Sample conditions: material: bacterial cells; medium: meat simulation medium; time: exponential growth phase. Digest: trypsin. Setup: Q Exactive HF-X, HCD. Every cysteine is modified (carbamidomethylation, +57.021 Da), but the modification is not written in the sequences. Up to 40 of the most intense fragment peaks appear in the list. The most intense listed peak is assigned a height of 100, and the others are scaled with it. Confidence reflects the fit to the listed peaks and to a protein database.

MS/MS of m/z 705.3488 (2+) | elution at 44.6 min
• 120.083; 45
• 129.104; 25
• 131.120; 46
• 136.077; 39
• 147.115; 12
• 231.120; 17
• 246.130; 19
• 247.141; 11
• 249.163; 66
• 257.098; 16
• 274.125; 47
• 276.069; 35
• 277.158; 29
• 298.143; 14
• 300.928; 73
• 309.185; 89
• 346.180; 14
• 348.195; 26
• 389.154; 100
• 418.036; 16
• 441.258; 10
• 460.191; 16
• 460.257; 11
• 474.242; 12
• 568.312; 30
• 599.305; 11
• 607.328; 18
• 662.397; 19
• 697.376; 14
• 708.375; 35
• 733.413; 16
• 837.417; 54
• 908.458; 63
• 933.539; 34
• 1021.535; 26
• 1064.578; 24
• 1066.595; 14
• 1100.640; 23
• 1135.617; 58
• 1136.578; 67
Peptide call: LCDLAETFNGAAK
Est. probability: 0.99
Molecular formula: C60H96N16O21S
Calculated mass: 1408.6657 Da
Precursor error: +12.3 ppm
Bond coverage: 8 of 12
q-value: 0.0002
Measured neutral mass: 1408.683 Da
Order not fixed by the main ion series: L1-C2, N9-A12
Fragment matches: 389.15 = b3, 1136.58 = y11, 908.46 = y9, 837.42 = y8, 274.13 = b2, 120.08 = imm(F), 708.38 = y7, 1021.54 = y10, 129.10 = y1-H2O, 246.13 = a2, 607.33 = y6, 460.19 = int. CDLA, 346.18 = y7-NH3 2+, 147.12 = y1, 460.26 = y5